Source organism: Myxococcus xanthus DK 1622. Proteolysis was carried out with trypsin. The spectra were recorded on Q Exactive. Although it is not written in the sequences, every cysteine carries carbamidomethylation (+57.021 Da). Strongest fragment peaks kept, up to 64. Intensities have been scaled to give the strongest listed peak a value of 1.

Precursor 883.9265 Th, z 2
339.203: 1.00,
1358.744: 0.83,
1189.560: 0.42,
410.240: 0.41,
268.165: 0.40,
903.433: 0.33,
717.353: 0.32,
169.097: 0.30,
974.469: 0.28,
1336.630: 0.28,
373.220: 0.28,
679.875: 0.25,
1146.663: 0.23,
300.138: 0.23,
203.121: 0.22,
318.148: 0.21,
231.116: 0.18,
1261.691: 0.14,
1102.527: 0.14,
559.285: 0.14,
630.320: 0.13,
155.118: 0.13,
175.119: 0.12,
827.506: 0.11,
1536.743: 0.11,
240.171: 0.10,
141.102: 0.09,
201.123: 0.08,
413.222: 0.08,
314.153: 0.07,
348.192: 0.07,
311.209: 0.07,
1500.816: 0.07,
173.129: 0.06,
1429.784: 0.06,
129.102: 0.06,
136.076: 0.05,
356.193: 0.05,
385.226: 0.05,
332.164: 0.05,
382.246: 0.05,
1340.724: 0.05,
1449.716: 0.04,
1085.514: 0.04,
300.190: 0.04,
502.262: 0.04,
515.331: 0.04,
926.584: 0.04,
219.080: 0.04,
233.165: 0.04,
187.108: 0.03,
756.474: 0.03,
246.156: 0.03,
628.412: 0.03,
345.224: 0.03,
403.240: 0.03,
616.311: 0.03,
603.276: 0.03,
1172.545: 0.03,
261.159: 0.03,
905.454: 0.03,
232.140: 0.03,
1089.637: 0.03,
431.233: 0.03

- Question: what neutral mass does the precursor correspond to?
  1765.838 Da, where the mass equals 2 times (m/z − 1.00728).

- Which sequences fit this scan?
  VMSLFSQAWSAGEPTR
ID confidence: 90%
Alternatives: none

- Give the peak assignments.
  - 173.129: SL-CO internal
- 175.119: y_1+
- 201.123: SL internal
- 203.121: a_2+
- 219.080: MS internal
- 231.116: b_2+
- 233.165: LF-CO internal
- 261.159: LF internal
- 300.138: b_3-H2O+
- 314.153: MSL-H2O internal
- 318.148: b_3+
- 332.164: MSL internal
- 348.192: SLF internal
- 356.193: y_3-NH3+
- 373.220: y_3+
- 403.240: a_4+
- 413.222: b_4-H2O+
- 431.233: b_4+
- 502.262: y_4+
- 559.285: y_5+
- 630.320: y_6+
- 717.353: y_7+
- 903.433: y_8+
- 974.469: y_9+
- 1102.527: y_10+
- 1189.560: y_11+
- 1336.630: y_12+
- 1449.716: y_13+
- 1536.743: y_14+

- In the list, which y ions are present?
  y1, y3, y4, y5, y6, y7, y8, y9, y10, y11, y12, y13 and y14.

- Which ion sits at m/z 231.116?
  m/z: 231.116 | Ion: b_2+ | Description: the first 2 residues (VM), charge 1+

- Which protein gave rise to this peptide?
  Oxidoreductase, zinc-binding dehydrogenase family (MXAN_2314, Q1D9Y9), residues 85 to 100.